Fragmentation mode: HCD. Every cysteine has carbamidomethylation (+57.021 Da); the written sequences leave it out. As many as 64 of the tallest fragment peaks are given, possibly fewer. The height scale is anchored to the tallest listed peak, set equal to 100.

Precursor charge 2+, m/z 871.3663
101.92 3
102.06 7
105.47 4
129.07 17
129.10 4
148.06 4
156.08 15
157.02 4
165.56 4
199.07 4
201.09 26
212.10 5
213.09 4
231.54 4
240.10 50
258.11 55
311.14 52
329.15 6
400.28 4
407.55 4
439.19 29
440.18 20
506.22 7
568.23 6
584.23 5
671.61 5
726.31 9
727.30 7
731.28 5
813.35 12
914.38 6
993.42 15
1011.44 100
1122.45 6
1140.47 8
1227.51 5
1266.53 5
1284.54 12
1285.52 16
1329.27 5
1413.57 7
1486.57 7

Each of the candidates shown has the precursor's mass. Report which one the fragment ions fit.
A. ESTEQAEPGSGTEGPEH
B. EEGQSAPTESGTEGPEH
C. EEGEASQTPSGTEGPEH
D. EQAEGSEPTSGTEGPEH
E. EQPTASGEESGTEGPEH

Answer: D
Ion matches (b and y): 5 for A, 6 for B, 8 for C, 15 for D and 6 for E.

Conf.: 0.99
Annotation:
a1 102.06
y1 156.08
internal AE 201.09
b2-H2O 240.10
b2 258.11
b3-H2O 311.14
b3 329.15
y4 439.19
b4-H2O 440.18
y10++ 506.22
y5 568.23
b6-H2O 584.23
y7 726.31
b7 731.28
y8 813.35
y9 914.38
y10-H2O 993.42
y10 1011.44
y11-H2O 1122.45
y11 1140.47
y12 1227.51
y13-H2O 1266.53
y13 1284.54
b13-H2O 1285.52
y14 1413.57